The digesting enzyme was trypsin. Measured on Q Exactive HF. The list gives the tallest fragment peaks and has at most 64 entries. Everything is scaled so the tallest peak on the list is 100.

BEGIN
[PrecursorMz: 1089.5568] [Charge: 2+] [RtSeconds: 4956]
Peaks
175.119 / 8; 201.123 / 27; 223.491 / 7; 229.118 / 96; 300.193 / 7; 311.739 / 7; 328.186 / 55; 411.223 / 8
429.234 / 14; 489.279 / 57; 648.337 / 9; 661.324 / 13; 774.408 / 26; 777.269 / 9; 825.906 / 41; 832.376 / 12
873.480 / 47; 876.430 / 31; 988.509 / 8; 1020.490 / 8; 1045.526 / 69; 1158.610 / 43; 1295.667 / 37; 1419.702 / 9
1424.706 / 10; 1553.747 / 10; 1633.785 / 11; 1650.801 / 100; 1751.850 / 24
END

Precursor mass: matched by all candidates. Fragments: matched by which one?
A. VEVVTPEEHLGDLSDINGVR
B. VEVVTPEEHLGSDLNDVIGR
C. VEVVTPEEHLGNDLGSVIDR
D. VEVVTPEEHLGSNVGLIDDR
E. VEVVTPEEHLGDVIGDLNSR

Candidate E. Counting the matched b and y ions gives 16 for A, 15 for B, 16 for C, 15 for D and 19 for E.

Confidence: confident, 99%
Explained peaks:
175.119 y_1
201.123 a_2
229.118 b_2
300.193 a_3
328.186 b_3
429.234 int(EVVT)
489.279 y_4
648.337 y_12²⁺
661.324 y_6
774.408 y_7
825.906 y_15²⁺
873.480 y_8
876.430 y_16²⁺
988.509 y_9
1020.490 b_9
1045.526 y_10
1158.610 y_11
1295.667 y_12
1424.706 y_13
1553.747 y_14
1633.785 y_15-NH3
1650.801 y_15
1751.850 y_16